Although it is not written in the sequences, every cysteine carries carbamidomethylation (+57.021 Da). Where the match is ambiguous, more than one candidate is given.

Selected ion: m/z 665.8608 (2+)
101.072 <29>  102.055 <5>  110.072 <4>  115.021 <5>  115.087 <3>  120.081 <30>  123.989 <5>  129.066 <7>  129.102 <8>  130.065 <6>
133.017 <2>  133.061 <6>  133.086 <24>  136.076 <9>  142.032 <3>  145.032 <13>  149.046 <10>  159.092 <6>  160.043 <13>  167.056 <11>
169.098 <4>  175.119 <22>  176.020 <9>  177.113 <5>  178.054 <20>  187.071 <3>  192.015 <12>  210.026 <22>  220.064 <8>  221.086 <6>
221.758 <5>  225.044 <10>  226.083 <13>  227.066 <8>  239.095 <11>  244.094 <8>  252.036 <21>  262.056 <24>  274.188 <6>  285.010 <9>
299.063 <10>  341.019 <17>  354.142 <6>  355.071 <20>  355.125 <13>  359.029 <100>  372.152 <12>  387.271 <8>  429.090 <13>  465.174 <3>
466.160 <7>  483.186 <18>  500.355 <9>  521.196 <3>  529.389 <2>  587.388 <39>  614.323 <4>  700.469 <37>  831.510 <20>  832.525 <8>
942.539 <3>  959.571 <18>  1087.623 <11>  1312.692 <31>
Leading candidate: QDQQMLSLLVR
Posterior probability: 0.99
Close rivals: none close
PTMs: none
Chemical formula: C56H99N17O18S
Theoretical neutral mass: 1329.7075 Da
Precursor mass error: -0.3 ppm
Bonds covered: 9 of 10
Neutral mass: 1329.707 Da
Stretches of unproven order: Q1-D2
Ion assignments:
  101.072 a1
  175.119 y1
  226.083 b2-18
  227.066 b2-17
  244.094 b2
  274.188 y2
  354.142 b3-18
  355.125 b3-17
  372.152 b3
  387.271 y3
  483.186 b4-17
  500.355 y4
  587.388 y5
  700.469 y6
  831.510 y7
  942.539 y8-17
  959.571 y8
  1087.623 y9

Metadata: The protease here was trypsin. Which instrument? Orbitrap Fusion. The peak lists were processed by MaxQuant, which moves fragments of known charge to their 1+ m/z.